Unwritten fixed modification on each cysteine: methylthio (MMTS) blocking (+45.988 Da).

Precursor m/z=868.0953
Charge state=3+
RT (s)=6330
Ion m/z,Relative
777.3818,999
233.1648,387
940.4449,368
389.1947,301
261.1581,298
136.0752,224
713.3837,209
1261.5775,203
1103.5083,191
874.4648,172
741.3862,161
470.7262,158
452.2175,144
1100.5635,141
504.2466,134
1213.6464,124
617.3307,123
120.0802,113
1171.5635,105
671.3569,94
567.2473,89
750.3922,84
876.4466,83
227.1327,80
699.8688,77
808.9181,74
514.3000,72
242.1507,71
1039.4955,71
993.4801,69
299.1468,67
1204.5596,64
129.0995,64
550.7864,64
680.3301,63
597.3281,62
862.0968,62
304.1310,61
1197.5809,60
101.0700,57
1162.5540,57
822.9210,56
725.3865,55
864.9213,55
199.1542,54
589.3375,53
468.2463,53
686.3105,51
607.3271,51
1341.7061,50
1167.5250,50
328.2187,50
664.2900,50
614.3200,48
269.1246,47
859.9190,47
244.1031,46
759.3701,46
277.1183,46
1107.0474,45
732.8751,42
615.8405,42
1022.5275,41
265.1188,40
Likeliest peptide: IFENIKEPELQGTYYPLDGM[Oxidation]TK (99%)
Molecular formula: C118H180N26O38S | Theoretical neutral mass: 2601.2673 Da | Mass error: -1.2 ppm | Explained intensity: 84% | Bonds covered: 15 of 21 | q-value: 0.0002 | Protein: arginine kinase (HPBE_LOCUS20030, A0A183GCV2) | Organism: Heligmosomoides polygyrus | Precursor neutral mass: 2601.264 Da | Residues the ladder does not order: I1-F2, K6-E7, P8-E9, G19-K22
Identified fragments: y4 at 452.2175; y5 at 567.2473; y6 at 680.3301; y7 at 777.3818; y7++ at 389.1947; y8 at 940.4449; y8++ at 470.7262; y9 at 1103.5083; y10 at 1204.5596; y11 at 1261.5775; y17++ at 993.4801; y19++ at 1107.0474; y20++ at 1171.5635; b2 at 261.1581; b4 at 504.2466; b5 at 617.3307; b7 at 874.4648; b9 at 1100.5635; b9++ at 550.7864; b10 at 1213.6464; b10++ at 607.3271; b11 at 1341.7061; b11++ at 671.3569; b12++ at 699.8688; b13++ at 750.3922; y7-CH4SO at 713.3837; y7-H2O at 759.3701; y8-CH4SO at 876.4466; y11-CH4SO at 1197.5809; y12-H2O++ at 686.3105; y20-H2O++ at 1162.5540; b13-H2O++ at 741.3862; b14-H2O++ at 822.9210; a2 at 233.1648; a5 at 589.3375; precursor-H2O+++ at 862.0968; int LQ at 242.1507; int TY at 265.1188; int FE at 277.1183; int PELQ at 468.2463; imm(Q) at 101.0700; imm(F) at 120.0802; imm(Y) at 136.0752

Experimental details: Source species: Heligmosomoides polygyrus bakeri. L4 larvae collected 6 days post infection, cultured in vitro by sex; excretory-secretory proteins trypsin digested; LC-MS/MS on LTQ Orbitrap Elite (HCD); Mascot search against NCBInr Nematoda. The sample: material: excretory-secretory products; time: L4 stage (6 days post infection). For digestion, trypsin was used. MS instrument: LTQ Orbitrap Elite.